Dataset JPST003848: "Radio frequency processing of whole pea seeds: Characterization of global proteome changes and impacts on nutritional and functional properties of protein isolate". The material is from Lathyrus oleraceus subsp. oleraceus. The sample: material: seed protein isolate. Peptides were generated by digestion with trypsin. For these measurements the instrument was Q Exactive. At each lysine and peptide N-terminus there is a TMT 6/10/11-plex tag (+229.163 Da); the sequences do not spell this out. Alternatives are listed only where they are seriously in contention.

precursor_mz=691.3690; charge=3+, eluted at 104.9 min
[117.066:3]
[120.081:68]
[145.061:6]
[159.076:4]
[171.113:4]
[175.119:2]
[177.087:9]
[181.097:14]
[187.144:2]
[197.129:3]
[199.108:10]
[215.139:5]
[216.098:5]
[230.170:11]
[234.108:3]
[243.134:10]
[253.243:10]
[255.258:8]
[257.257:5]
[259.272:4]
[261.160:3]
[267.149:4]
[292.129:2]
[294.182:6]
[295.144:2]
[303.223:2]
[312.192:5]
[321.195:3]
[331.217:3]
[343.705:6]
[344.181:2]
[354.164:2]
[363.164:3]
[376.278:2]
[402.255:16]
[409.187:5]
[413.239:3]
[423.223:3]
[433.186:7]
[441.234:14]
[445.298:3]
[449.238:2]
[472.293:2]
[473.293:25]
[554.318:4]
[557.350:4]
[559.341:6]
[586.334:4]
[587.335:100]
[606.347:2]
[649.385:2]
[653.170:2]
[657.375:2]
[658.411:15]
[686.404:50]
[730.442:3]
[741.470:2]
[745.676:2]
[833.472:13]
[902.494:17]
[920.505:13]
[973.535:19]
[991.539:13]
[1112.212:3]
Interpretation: TAANVFSAPTLELFFGSA [99%]
Molecular formula: C94[13C]4H147N20[15N]O28
Monoisotopic mass: 2071.0829 Da
Matched intensity: 85%
Cleavages seen: 10 of 17
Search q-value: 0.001
Protein: Peroxisome assembly protein 22 (KIW84_057376, A0A9D4X341)
Location: 261-278
Order taken from the database: P9-F15, S17-A18
Matched peaks:
- 117.066: GS-CO internal
- 120.081: imm F
- 145.061: GS internal
- 159.076: y2-H2O
- 171.113: PT-CO internal
- 177.087: y2
- 181.097: PT-H2O internal
- 187.144: TL-CO internal
- 197.129: TL-H2O internal
- 199.108: PT internal
- 215.139: TL internal
- 216.098: y3-H2O
- 230.170: cleaved tag
- 234.108: y3
- 243.134: LE internal
- 261.160: LF internal
- 267.149: FF-CO internal
- 292.129: FGS internal
- 294.182: PTL-H2O internal
- 295.144: FF internal
- 303.223: a1
- 312.192: PTL internal
- 331.217: b1
- 344.181: TLE internal
- 363.164: y4-H2O
- 402.255: b2
- 441.234: PTLE internal
- 445.298: a3
- 473.293: b3
- 554.318: PTLEL internal
- 559.341: a4
- 587.335: b4
- 658.411: a5
- 686.404: b5
- 833.472: b6
- 902.494: b7-H2O
- 920.505: b7
- 973.535: b8-H2O
- 991.539: b8